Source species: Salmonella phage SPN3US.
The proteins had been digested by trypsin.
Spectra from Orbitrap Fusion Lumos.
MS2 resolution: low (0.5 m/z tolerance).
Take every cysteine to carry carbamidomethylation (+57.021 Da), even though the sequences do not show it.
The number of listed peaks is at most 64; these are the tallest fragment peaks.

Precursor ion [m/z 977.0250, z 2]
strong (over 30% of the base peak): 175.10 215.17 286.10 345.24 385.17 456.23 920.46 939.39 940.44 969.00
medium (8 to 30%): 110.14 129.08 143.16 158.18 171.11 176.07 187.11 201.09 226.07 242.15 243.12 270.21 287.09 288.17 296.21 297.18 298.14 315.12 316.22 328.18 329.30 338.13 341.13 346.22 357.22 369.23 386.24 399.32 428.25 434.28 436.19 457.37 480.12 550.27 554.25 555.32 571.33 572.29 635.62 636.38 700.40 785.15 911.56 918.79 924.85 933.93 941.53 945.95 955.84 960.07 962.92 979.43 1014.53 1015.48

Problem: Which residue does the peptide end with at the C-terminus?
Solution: Arginine (R).

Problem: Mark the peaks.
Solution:
mz,ion
175.10,y1
187.11,a2
215.17,b2
286.10,b3
328.18,y3-NH3
345.24,y3
357.22,a4
385.17,b4
428.25,a5
456.23,b5
554.25,y5-NH3
555.32,b6
571.33,y5
785.15,y15 2+
939.39,y9
969.00,parent-NH3 2+
1014.53,b10

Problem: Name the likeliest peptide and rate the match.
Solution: DVAVAVESSRPGTIPEAVR
Probability: 99%